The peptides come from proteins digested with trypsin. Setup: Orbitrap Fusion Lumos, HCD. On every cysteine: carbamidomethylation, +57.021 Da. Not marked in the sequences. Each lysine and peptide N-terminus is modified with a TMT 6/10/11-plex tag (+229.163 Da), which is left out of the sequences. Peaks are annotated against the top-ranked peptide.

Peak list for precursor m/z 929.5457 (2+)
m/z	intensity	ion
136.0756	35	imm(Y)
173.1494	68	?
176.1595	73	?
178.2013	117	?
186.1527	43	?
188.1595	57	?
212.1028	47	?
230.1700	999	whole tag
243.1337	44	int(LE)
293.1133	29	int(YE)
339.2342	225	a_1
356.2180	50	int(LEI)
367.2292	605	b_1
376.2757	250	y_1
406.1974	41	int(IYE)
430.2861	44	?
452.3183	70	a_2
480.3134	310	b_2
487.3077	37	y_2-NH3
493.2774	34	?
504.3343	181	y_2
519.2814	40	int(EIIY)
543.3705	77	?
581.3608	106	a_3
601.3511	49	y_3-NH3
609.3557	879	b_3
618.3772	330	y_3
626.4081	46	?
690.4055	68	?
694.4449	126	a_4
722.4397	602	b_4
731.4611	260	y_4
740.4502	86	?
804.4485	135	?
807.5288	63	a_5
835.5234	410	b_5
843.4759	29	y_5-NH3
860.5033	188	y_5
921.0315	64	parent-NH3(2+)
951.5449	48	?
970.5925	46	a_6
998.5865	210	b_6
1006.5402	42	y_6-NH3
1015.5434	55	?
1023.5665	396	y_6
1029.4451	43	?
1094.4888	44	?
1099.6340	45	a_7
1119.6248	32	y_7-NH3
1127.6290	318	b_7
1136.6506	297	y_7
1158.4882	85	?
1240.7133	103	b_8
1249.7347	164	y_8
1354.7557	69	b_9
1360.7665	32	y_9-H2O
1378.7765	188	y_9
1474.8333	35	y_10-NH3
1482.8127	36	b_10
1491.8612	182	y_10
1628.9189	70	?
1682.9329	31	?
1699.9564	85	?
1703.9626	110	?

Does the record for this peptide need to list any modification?
No modifications to list.

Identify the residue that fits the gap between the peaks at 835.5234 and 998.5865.
For a gap of 163.0631, the match is tyrosine (Y), with residue mass 163.0633.

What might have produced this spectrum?
HLEIIYEINQK
Certainty: 99%

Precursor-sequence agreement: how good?
That is an error of +0.1 ppm, since the calculated m/z is 929.5456.

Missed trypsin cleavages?
No.

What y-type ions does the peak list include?
y1, y2, y3, y4, y5, y6, y7, y8, y9 and y10.